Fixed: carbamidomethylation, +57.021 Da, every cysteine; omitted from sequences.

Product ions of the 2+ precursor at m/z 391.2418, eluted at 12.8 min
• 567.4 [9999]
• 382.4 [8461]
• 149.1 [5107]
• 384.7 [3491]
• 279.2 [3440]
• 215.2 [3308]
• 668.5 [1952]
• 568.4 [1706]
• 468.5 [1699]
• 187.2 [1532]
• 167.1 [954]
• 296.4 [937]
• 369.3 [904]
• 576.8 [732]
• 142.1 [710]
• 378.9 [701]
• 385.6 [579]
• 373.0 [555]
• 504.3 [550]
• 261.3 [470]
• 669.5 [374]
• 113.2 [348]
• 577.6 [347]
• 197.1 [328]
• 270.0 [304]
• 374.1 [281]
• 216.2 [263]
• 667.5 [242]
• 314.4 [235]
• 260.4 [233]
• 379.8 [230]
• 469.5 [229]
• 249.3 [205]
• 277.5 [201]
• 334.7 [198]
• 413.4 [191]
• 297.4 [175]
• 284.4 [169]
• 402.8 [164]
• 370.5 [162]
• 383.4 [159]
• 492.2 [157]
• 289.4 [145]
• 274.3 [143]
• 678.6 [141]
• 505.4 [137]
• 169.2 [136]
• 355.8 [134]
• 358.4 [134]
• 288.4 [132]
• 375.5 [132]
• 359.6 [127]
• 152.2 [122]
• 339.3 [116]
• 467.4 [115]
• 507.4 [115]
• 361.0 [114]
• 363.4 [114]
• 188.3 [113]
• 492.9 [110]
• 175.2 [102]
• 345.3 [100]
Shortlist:
1) ITVVSEK[Label:13C(6)] [fairly confident]
Modifications: a heavy SILAC label on K7; Chemical formula: C28[13C]6H62N8O12; Error: +0.3 ppm; Explained intensity: 56%; Bond coverage: 4 of 6; From protein: Ribosomal protein eL22-like (RPL22L1, Q6P5R6); Position in protein: 64-70
Matched peaks: 567.4 -> y5; 382.4 -> parent-18(2+); 215.2 -> b2; 668.5 -> y6; 568.4 -> y5 isotope; 468.5 -> y4; 187.2 -> a2; 296.4 -> b3-18; 369.3 -> y3; 669.5 -> y6 isotope; 469.5 -> y4 isotope

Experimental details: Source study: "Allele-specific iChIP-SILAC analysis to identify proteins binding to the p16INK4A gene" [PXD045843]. The sample was prepared from Homo sapiens. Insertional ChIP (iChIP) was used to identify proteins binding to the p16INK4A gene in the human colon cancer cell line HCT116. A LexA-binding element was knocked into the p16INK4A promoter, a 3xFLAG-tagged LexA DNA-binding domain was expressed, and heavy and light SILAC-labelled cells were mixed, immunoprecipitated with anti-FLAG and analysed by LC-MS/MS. Sample details: strain: HCT116; material: cells; treatment: anti-FLAG immunoprecipitation (iChIP of p16INK4A locus). Proteolysis was carried out with trypsin. Fragmentation was carried out by CID, with LTQ Orbitrap Velos as the instrument. Fragment m/z values are accurate only to about 0.5.